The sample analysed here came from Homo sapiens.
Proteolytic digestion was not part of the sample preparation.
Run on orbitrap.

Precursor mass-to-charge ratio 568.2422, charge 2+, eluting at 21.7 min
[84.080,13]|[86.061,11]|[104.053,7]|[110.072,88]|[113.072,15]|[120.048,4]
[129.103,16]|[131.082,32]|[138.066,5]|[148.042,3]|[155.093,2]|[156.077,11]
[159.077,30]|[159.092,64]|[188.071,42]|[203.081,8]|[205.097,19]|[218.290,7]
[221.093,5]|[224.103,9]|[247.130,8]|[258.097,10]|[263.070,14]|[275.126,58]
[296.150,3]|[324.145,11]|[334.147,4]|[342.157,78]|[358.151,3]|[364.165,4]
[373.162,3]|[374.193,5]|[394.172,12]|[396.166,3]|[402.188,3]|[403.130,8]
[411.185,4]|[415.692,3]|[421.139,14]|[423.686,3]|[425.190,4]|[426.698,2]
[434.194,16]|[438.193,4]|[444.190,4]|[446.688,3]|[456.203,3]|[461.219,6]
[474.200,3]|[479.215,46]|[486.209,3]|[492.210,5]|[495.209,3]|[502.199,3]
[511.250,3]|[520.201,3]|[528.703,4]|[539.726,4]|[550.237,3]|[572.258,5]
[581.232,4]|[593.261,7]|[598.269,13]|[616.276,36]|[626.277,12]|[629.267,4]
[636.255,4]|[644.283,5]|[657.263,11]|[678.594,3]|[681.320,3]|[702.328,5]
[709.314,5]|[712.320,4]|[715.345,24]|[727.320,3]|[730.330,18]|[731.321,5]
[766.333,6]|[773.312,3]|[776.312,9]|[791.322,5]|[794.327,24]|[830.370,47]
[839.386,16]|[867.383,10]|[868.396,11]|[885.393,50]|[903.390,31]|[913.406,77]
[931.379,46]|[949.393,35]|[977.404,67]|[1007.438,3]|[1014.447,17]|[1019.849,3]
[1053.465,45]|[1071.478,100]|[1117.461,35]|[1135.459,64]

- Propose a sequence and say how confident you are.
  GTM(+15.99)DVHHHW (confident)

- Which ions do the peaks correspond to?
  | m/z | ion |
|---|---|
| 205.10 | y1 |
| 342.16 | y2 |
| 479.22 | y3 |
| 616.28 | y4 |
| 715.35 | y5 |
| 830.37 | y6 |
| 415.69 | y6++ |
| 977.40 | y7 |
| 539.73 | y8++ |
| 159.08 | b2 |
| 421.14 | b4 |
| 520.20 | b5 |
| 657.26 | b6 |
| 794.33 | b7 |
| 931.38 | b8 |
| 324.15 | y2-H2O |
| 913.41 | y7-CH4SO |
| 1014.45 | y8-CH4SO |
| 403.13 | b4-H2O |
| 502.20 | b5-H2O |
| 730.33 | b7-CH4SO |
| 776.31 | b7-H2O |
| 867.38 | b8-CH4SO |
| 131.08 | a2 |
| 492.21 | a5 |
| 629.27 | a6 |
| 766.33 | a7 |
| 903.39 | a8 |
| 247.13 | internal-HH-CO |
| 263.07 | internal-M(+15.99)D |
| 275.13 | internal-HH |
| 374.19 | internal-VHH |
| 511.25 | internal-VHHH |
| 104.05 | imm M |
| 110.07 | imm H |
| 159.09 | imm W |

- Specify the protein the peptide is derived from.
  T-cell activation inhibitor, mitochondrial (TCAIM, Q8N3R3), residues 285 to 293.

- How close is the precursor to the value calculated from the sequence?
  That is an error of +2.9 ppm, since the calculated m/z is 568.2405.